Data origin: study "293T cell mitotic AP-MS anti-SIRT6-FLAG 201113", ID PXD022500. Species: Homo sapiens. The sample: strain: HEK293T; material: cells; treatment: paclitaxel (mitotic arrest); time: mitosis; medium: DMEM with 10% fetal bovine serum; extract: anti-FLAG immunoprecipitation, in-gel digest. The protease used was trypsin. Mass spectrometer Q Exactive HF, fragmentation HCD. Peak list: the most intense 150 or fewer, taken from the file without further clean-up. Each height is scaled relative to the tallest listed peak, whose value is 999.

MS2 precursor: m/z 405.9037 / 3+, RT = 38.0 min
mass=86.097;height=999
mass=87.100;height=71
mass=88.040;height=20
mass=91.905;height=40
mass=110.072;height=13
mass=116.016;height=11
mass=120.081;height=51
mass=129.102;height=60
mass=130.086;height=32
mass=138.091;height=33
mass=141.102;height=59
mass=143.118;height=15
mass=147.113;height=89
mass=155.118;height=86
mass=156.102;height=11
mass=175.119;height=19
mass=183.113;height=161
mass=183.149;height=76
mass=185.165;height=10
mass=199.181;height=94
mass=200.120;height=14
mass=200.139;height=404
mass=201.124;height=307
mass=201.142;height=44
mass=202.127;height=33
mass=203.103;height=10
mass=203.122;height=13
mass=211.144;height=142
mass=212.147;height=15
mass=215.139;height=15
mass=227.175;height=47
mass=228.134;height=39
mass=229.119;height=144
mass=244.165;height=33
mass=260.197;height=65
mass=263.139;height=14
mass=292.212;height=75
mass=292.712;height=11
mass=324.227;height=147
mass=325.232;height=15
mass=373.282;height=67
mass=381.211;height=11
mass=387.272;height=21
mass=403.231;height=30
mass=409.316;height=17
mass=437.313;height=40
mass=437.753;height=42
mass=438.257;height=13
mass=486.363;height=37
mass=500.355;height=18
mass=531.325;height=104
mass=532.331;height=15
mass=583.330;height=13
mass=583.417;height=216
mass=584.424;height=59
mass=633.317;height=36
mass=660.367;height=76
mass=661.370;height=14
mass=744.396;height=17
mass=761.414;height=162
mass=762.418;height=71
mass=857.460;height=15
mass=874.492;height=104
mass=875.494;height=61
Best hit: IDILTELRDK
Assignment confidence: 0.99
Elemental formula: C53H94N14O18
Calculated mass: 1214.6871 Da
Share of listed intensity explained: 54%
Backbone bonds with an ion: 6 of 9
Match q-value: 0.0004
Observed mass: 1214.689 Da
Ions assigned: 147.113 y1; 531.325 y4; 660.367 y5; 761.414 y6; 381.211 y6^2; 874.492 y7; 437.753 y7^2; 229.119 b2; 129.102 y1-H2O; 130.086 y1-NH3; 201.124 a2; 199.181 internal-IL-CO; 215.139 internal-LT; 227.175 internal-IL; 86.097 L/I immonium; 88.040 D immonium; 87.100 L/I immonium M+1; 202.127 a2 M+1; 438.257 y7^2 M+1; 532.331 y4 M+1; 661.370 y5 M+1; 762.418 y6 M+1; 875.494 y7 M+1